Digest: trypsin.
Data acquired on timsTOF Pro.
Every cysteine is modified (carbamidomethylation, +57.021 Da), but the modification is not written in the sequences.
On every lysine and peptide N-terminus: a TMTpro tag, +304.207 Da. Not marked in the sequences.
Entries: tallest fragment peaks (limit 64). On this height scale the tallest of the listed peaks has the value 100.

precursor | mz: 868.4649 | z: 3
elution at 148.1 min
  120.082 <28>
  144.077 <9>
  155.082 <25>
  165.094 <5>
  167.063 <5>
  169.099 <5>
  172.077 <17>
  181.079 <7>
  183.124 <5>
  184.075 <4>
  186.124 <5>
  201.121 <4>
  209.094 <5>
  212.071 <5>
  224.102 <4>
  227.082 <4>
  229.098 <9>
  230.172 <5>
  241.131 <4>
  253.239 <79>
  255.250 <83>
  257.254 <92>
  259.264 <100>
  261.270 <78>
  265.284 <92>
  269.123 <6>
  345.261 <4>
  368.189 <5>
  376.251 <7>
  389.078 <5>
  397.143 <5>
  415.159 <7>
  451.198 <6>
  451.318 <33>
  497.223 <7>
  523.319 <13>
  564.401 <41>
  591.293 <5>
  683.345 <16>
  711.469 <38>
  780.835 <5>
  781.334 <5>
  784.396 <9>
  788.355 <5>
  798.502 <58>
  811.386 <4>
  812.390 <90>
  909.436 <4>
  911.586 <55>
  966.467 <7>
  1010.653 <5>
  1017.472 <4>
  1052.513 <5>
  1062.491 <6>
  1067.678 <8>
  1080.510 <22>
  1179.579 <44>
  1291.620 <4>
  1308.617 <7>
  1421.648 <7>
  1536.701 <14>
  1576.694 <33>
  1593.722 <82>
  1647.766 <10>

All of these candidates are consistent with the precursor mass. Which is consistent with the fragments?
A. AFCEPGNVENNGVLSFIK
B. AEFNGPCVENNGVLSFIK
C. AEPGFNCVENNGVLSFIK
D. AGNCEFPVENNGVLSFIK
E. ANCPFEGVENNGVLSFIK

Candidate A, AFCEPGNVENNGVLSFIK. Tally of matched b and y ions: 18 for A, 13 for B, 13 for C, 13 for D and 13 for E.

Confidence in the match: 99%
Fragment annotation: immonium F (120.082); internal PG (155.082); internal LS (201.121); internal PGN (269.123); internal PGNV (368.189); b1 (376.251); internal ENNG (415.159); y1 (451.318); b2 (523.319); y2 (564.401); b3 (683.345); y3 (711.469); a4 (784.396); y4 (798.502); b4 (812.390); b5 (909.436); y5 (911.586); b6 (966.467); y6 (1010.653); a7 (1052.513); b7-H2O (1062.491); y7 (1067.678); b7 (1080.510); b8 (1179.579); b9 (1308.617); b11 (1536.701); b12-NH3 (1576.694); b12 (1593.722)